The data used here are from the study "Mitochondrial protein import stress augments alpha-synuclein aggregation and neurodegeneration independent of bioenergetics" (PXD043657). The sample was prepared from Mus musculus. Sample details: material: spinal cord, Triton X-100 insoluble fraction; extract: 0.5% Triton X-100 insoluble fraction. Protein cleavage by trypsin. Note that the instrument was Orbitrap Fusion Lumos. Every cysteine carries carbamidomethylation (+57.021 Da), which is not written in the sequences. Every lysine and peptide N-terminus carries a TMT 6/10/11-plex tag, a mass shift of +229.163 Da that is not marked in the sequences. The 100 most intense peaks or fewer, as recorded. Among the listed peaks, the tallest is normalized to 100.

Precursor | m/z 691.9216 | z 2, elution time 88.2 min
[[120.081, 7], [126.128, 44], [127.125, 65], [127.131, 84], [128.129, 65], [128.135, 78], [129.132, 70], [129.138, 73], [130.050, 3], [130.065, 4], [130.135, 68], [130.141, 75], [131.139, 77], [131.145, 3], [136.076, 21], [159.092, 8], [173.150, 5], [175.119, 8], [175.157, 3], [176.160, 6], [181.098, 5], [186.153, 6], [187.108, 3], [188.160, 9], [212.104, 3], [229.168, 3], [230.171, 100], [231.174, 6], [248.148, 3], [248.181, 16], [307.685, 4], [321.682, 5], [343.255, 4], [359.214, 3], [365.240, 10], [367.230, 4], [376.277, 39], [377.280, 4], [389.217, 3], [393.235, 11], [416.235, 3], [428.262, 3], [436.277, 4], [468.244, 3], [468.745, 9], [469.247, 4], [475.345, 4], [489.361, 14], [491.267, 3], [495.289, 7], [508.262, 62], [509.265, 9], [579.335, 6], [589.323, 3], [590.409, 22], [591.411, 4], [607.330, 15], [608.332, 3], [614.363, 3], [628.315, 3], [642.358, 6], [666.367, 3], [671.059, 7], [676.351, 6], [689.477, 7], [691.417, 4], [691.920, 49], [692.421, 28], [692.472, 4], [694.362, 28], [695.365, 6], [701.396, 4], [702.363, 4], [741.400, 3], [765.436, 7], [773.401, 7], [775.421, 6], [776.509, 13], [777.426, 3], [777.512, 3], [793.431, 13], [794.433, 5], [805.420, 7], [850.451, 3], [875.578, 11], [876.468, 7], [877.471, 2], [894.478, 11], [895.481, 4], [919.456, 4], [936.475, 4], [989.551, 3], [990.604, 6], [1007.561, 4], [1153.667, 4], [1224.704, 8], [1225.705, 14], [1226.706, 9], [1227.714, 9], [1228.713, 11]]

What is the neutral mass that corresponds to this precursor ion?
Neutral mass = 2 × (m/z − 1.00728) = 1381.829 Da.

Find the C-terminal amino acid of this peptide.
K = lysine.

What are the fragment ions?
376.277: y(1) +K
489.361: y(2) +L
590.409: y(3) +T
689.477: y(4) +V
776.509: y(5) +S
875.578: y(6) +V
990.604: y(7) +D
393.235: b(1) +Y
508.262: b(2) +D
607.330: b(3) +V
694.362: b(4) +S
793.431: b(5) +V
894.478: b(6) +T
1007.561: b(7) +L
589.323: b(3)-H2O
676.351: b(4)-H2O
775.421: b(5)-H2O
876.468: b(6)-H2O
989.551: b(7)-H2O
365.240: a(1)
579.335: a(3)
666.367: a(4)
765.436: a(5)
691.920: parent++
187.108: internal-VS
136.076: imm. Y
230.171: cleaved tag
126.128: reporter ion
127.125: reporter ion
127.131: reporter ion
128.129: reporter ion
128.135: reporter ion
129.132: reporter ion
129.138: reporter ion
130.135: reporter ion
130.141: reporter ion
131.139: reporter ion
131.145: reporter ion
231.174: cleaved tag iso1
377.280: y(1) iso1
509.265: b(2) iso1
591.411: y(3) iso1
608.332: b(3) iso1
692.421: parent++ iso1
695.365: b(4) iso1
777.512: y(5) iso1
794.433: b(5) iso1
877.471: b(6)-H2O iso1
895.481: b(6) iso1

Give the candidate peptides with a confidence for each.
1. YDVSVTLK - high

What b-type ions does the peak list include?
b1, b2, b3, b4, b5, b6 and b7.

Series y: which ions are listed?
y1, y2, y3, y4, y5, y6 and y7.

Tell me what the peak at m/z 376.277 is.
Assignment for m/z 376.277: y(1), i.e. the last residue (K), charge 1+.